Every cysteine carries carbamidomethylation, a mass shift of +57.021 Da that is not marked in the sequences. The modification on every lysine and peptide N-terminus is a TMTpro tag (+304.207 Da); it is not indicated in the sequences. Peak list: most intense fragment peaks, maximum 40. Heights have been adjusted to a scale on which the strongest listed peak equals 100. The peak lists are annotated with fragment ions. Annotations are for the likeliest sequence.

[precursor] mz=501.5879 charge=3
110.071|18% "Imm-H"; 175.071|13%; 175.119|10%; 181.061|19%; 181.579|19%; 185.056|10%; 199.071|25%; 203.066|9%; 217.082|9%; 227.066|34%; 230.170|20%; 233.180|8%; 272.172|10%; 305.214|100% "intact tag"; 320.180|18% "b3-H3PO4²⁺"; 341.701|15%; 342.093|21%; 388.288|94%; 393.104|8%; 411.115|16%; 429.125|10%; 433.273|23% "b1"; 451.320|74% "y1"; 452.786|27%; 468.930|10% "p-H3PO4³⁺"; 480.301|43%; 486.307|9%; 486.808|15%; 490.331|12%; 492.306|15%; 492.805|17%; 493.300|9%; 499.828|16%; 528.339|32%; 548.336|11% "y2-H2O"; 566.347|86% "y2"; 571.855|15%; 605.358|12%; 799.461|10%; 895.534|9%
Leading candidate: QHS[+79.9663]AEDK - almost certain
Modifications: phosphorylation on S3 | Matched intensity: 36% | Bond coverage: 3 of 6 | Organism: Mus musculus | Observed mass: 1501.742 Da

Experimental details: The sample was sourced from Mus musculus. The study asks how the Parkinson's disease-linked LRRK2 G2019S variant, and a kinase-dead D1994A mutant, change LRRK2 substrate phosphorylation in mouse bone marrow-derived macrophages after lysosomal damage. Wild-type and mutant macrophages, untreated or treated with LLOMe, were compared by TMTpro 16-plex proteomics and phosphoproteomics with four replicates per condition. Conditions of this sample: material: bone marrow-derived macrophages. The protein sample was treated with trypsin for digestion. Fragmentation by HCD; spectra measured on Orbitrap Eclipse.